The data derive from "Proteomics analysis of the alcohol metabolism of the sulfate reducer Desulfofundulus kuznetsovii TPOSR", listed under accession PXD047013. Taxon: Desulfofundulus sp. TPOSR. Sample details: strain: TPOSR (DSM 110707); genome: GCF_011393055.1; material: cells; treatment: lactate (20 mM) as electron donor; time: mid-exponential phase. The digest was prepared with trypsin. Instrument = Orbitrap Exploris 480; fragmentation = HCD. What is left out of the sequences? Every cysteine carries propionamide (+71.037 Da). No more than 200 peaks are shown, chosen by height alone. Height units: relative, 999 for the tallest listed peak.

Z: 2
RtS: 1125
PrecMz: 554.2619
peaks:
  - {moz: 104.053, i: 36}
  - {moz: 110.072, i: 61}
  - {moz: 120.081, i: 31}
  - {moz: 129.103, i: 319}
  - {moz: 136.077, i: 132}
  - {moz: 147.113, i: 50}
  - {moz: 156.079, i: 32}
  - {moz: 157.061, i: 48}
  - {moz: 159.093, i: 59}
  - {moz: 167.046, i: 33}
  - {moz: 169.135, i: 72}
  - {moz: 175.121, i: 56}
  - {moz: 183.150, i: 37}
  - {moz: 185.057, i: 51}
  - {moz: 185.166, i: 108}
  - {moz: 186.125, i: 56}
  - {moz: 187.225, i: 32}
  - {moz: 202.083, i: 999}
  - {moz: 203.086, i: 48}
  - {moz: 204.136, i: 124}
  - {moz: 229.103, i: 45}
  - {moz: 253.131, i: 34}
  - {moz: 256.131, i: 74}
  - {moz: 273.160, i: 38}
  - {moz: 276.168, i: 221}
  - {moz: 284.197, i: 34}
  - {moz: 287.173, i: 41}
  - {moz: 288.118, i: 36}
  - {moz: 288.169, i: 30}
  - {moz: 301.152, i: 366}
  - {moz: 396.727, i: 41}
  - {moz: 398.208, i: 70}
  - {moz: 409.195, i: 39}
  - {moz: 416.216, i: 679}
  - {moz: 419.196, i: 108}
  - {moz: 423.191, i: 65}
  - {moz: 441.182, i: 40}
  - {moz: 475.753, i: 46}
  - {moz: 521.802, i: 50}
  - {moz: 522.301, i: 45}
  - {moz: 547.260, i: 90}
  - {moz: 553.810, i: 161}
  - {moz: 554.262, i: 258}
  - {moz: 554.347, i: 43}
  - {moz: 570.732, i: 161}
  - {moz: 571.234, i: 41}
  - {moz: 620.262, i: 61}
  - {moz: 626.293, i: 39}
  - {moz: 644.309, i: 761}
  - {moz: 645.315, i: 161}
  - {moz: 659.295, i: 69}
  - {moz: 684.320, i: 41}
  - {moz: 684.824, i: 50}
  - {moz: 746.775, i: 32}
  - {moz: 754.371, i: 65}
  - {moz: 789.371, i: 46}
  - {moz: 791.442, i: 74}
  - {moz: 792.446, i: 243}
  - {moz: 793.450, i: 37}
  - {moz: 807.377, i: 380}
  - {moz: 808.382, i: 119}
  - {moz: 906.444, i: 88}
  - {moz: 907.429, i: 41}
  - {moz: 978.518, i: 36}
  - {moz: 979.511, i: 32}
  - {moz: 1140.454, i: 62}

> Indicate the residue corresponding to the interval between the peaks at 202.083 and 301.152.
A difference of 99.069 is observed; it matches valine (V), residue mass 99.068.

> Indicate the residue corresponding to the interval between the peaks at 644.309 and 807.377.
A difference of 163.068 is observed; it matches tyrosine (Y), residue mass 163.063.

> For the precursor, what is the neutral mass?
Multiplying (m/z − 1.00728) by 2 gives a neutral mass of 1106.509 Da.

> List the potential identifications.
SNVYPMPDGK, 0.99

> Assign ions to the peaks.
104.053 Imm-M | 129.103 y(1)-H2O | 136.077 Imm-Y | 147.113 y(1) | 185.057 b(2)-NH3 | 186.125 y(2)-H2O | 202.083 b(2) | 203.086 b(2) isotope | 204.136 y(2) | 229.103 int. PM | 273.160 a(3) | 301.152 b(3) | 398.208 y(4)-H2O | 416.216 y(4) | 441.182 int. PMPD | 547.260 y(5) | 554.262 precursor²⁺ | 644.309 y(6) | 645.315 y(6) isotope | 789.371 b(7) | 807.377 y(7) | 808.382 y(7) isotope | 906.444 y(8)

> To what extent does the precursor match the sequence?
The theoretical m/z is 554.2606, which gives an error of +2.3 ppm.

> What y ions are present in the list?
y1, y2, y4, y5, y6, y7 and y8.